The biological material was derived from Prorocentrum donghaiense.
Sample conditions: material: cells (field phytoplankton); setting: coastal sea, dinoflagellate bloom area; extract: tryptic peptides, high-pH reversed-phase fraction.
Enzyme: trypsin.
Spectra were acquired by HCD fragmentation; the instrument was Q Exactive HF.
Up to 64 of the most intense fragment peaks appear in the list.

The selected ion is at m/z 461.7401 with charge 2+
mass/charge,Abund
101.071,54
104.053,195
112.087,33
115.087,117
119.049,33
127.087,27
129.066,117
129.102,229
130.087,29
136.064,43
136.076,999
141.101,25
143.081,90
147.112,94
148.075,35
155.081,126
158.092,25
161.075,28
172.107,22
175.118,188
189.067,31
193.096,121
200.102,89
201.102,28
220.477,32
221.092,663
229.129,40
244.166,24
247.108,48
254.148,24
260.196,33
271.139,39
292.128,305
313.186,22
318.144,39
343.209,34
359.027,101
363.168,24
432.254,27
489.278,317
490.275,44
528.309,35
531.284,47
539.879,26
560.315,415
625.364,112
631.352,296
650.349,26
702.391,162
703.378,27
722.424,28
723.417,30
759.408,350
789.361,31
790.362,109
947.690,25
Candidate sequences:
1) YGAAAGSVAR, probability 0.99
PTMs: none
Bonds covered: 7 of 9
Source protein: Senescence domain-containing protein (PCOR1329_LOCUS78052, A0ABN9XM28)
Precursor neutral mass: 921.466 Da
Fragment ions:
  136.076 imm. Y
  221.092 b2
  560.315 y6
  759.408 y9
  489.278 y5
  292.128 b3
  631.352 y7
  175.118 y1
  702.391 y8
  193.096 a2
  129.066 int GA
  115.087 int AA-28
  143.081 int AA
  200.102 int GAA
  101.071 int GA-28
  229.129 y2-17
  271.139 int GAAA
  112.087 imm. R-17
  432.254 y4
  158.092 y1-17
  363.168 b4